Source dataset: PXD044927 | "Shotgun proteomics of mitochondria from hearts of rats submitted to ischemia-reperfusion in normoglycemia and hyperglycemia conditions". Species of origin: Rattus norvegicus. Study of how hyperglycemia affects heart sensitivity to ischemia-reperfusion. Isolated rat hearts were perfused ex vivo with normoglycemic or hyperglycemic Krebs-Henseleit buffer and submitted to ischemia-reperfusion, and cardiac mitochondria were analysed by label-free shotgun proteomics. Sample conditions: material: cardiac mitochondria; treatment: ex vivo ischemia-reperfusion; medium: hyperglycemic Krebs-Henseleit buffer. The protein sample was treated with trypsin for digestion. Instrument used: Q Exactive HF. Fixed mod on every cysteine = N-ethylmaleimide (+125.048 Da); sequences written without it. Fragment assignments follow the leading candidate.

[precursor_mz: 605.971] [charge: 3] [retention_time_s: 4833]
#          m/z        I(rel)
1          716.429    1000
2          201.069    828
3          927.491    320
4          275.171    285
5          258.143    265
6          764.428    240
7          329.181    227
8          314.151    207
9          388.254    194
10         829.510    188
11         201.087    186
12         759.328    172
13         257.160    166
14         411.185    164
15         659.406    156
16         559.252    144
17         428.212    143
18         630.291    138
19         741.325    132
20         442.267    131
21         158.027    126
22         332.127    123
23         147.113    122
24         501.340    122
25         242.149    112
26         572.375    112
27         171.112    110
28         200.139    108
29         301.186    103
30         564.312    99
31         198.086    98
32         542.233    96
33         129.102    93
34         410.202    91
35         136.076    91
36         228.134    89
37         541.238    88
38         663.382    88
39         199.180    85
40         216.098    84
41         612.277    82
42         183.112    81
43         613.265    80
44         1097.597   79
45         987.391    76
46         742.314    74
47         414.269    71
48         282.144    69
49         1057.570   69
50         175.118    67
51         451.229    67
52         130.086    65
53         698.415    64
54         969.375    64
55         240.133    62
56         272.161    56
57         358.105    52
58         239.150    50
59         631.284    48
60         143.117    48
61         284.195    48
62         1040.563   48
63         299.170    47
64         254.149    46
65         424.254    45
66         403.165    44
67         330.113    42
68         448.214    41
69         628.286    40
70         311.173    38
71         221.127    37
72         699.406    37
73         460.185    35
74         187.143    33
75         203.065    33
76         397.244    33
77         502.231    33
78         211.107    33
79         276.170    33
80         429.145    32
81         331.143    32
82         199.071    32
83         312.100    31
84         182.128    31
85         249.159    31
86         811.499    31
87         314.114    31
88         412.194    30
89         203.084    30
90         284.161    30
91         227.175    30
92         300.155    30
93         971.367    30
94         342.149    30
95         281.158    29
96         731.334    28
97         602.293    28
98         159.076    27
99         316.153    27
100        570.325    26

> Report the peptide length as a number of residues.
Length: 16 residues.

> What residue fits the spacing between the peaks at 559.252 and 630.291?
The interval measures 71.039 and matches alanine (A), residue mass 71.037.

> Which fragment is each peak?
147.11 = y1 +K, 275.17 = y2 +Q, 388.25 = y3 +I, 501.34 = y4 +L, 572.38 = y5 +A, 659.41 = y6 +S, 716.43 = y7 +G, 829.51 = y8 +I, 1057.57 = y9 +C, 228.13 = b2 +QV, 299.17 = b3 +A, 428.21 = b4 +E, 559.25 = b5 +M, 630.29 = b6 +A, 759.33 = b7 +E, 987.39 = b8 +C, 129.10 = y1-H2O, 130.09 = y1-NH3, 257.16 = y2-H2O, 258.14 = y2-NH3, 698.42 = y7-H2O, 699.41 = y7-NH3, 811.50 = y8-H2O, 211.11 = b2-NH3, 281.16 = b3-H2O, 282.14 = b3-NH3, 410.20 = b4-H2O, 411.19 = b4-NH3, 541.24 = b5-H2O, 542.23 = b5-NH3, 612.28 = b6-H2O, 613.27 = b6-NH3, 741.33 = b7-H2O, 969.38 = b8-H2O, 200.14 = a2, 602.29 = a6, 731.33 = a7, 159.08 = int SA, 198.09 = int GSA-H2O, 199.18 = int LI-CO, 201.09 = int AE, 203.08 = int MA, 216.10 = int GSA, 227.18 = int LI, 242.15 = int IQ, 254.15 = int SAL-H2O, 272.16 = int SAL, 300.16 = int VAE, 314.11 = int AEM-H2O, 314.15 = int CI-CO, 329.18 = int IGSA, 330.11 = int EC-CO, 332.13 = int AEM, 342.15 = int CI, 358.11 = int EC, 403.17 = int AEMA, 429.15 = int AEC

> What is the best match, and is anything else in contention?
QVAEMAECIGSALIQK
Probability correct: 99%
Apparently also in the isolation window: LGIYTVLFER, 2+, precursor 605.85. Ions: 171.11 = b2, 175.12 = y1, 284.20 = b3, 451.23 = y3, 564.31 = y4, 663.38 = y5, 764.43 = y6, 927.49 = y7, 1097.60 = y9